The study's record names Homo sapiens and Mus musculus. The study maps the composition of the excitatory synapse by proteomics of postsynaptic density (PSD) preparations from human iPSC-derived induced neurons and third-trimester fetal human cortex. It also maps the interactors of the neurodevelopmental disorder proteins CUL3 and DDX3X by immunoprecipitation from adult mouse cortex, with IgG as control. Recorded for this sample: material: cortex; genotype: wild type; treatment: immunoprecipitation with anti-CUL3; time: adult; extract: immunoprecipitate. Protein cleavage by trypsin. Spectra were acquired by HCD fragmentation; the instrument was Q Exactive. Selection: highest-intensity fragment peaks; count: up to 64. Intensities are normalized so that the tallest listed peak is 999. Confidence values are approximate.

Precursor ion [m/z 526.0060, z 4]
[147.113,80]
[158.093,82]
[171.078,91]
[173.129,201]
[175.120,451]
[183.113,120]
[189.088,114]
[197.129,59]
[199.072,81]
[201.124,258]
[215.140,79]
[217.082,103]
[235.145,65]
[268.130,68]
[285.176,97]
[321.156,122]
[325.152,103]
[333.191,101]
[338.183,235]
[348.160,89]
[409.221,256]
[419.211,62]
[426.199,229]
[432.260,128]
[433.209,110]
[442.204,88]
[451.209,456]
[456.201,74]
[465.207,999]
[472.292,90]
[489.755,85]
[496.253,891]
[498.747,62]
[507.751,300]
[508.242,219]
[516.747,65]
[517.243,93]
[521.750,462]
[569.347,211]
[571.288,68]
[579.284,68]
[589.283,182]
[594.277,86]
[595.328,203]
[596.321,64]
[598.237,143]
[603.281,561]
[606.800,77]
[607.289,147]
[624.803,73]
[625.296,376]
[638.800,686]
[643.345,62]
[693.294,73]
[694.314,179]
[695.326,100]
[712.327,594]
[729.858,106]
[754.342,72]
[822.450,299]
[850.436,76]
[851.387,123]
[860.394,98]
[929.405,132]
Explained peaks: 175.120 -> y1 +R, 338.183 -> y2 +Y, 409.221 -> y3 +A, 496.253 -> y4 +S, 625.296 -> y5 +E, 712.327 -> y6 +S, 451.209 -> b3 +[+27.9949]-RHE, 598.237 -> b4 +M[+15.9949], 929.405 -> b7 +PPH, 465.207 -> b7^2+, 521.750 -> b8^2+ +I, 603.281 -> b9^2+ +Y, 638.800 -> b10^2+ +A, 426.199 -> b10^3+, 158.093 -> y1-NH3, 321.156 -> y2-NH3, 607.289 -> y5-H2O, 694.314 -> y6-H2O, 456.201 -> b7-H2O^2+, 594.277 -> b9-H2O^2+, 729.858 -> b12-H2O^2+, 173.129 -> internal-IS-CO, 183.113 -> internal-IS-H2O, 189.088 -> internal-SE-CO, 199.072 -> internal-SE-H2O, 201.124 -> internal-IS, 217.082 -> internal-SE
Peptide call: [+27.9949]-RHEM[+15.9949]PPHIYAISESAYR (85%); else another sequence or form (15%)
Mods: formylation on the N-terminus and oxidation on M4 | Chemical formula: C92H137N27O28S | Precursor mass error: +4.8 ppm | Share of listed intensity explained: 67% | Neutral mass: 2099.995 Da